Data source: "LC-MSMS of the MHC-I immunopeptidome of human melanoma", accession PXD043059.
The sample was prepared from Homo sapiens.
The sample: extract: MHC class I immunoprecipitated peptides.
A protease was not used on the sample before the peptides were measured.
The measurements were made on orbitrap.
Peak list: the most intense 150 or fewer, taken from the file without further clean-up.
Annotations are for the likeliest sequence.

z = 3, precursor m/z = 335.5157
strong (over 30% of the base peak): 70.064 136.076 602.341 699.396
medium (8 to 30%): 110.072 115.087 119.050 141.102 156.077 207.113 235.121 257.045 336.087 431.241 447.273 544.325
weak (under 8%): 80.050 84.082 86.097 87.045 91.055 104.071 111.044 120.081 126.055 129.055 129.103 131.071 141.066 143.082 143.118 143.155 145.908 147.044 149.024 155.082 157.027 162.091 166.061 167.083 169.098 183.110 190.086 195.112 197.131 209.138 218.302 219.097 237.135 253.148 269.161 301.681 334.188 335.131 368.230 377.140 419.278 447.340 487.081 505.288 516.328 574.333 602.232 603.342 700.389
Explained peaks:
y1	156.077
y2	269.161
y3	368.230
y4	505.288
y4++	253.148
y5	602.341
y6	699.396
a2	207.113
int(AA-CO)	115.087
int(AP-CO)	141.102
int(AA)	143.082
int(AP)	169.098
int(PP)	195.112
int(HV-CO)	209.138
int(PH)	235.121
int(HV)	237.135
int(PHV)	334.188
int(PPHV)	431.241
int(PHVI)	447.273
int(PPHVI)	544.325
P immonium	70.064
L/I immonium	86.097
H immonium	110.072
Y immonium	136.076
y5 isotope	603.342
Likeliest peptide: YAAPPHVIH
Assignment confidence: 0.99
PTMs: none
Elemental formula: C48H69N13O11
Calculated monoisotopic mass: 1003.5240 Da
Precursor mass error: +1.3 ppm
Intensity explained: 80%
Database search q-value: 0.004
Protein match: Myelin-associated neurite-outgrowth inhibitor (FAM168B, A1KXE4)
Organism: Homo sapiens
Measured neutral mass: 1003.525 Da